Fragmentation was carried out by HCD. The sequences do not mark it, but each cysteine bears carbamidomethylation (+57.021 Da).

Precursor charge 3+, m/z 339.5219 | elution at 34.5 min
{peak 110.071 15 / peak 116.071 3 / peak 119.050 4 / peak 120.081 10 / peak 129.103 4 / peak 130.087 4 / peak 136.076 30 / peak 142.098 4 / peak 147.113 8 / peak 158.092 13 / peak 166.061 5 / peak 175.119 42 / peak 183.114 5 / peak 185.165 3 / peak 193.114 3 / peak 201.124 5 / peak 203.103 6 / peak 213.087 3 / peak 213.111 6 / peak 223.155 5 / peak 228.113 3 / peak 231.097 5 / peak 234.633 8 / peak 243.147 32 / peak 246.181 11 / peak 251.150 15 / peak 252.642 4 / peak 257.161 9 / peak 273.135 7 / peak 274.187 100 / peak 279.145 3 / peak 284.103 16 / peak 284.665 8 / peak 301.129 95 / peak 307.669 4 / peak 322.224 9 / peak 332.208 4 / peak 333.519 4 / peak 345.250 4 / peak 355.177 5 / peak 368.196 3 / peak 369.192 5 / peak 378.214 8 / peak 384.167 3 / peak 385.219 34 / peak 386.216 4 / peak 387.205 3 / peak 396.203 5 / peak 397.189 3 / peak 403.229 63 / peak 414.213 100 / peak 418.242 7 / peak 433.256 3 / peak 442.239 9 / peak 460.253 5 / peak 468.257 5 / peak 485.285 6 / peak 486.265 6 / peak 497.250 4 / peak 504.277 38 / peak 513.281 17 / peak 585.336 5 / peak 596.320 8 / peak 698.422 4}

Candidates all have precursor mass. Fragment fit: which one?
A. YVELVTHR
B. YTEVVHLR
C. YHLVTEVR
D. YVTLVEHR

C, namely YHLVTEVR.

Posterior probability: 0.99
Peak annotations: 110.071 = H immonium; 136.076 = Y immonium; 158.092 = y1-NH3; 175.119 = y1; 183.114 = VT-H2O internal; 193.114 = y3-H2O++; 201.124 = VT internal; 203.103 = TE-CO internal; 213.087 = TE-H2O internal; 223.155 = HL-CO internal; 231.097 = TE internal; 251.150 = HL internal; 252.642 = y4++; 257.161 = y2-NH3; 273.135 = a2; 274.187 = y2; 301.129 = b2; 307.669 = b5++; 333.519 = precursor-H2O+++; 385.219 = y3-H2O; 386.216 = a3; 396.203 = b3-H2O; 403.229 = y3; 414.213 = b3; 418.242 = y7-H2O++; 485.285 = a4; 486.265 = y4-H2O; 504.277 = y4; 513.281 = b4; 585.336 = y5-H2O; 596.320 = b5-H2O; 698.422 = y6-H2O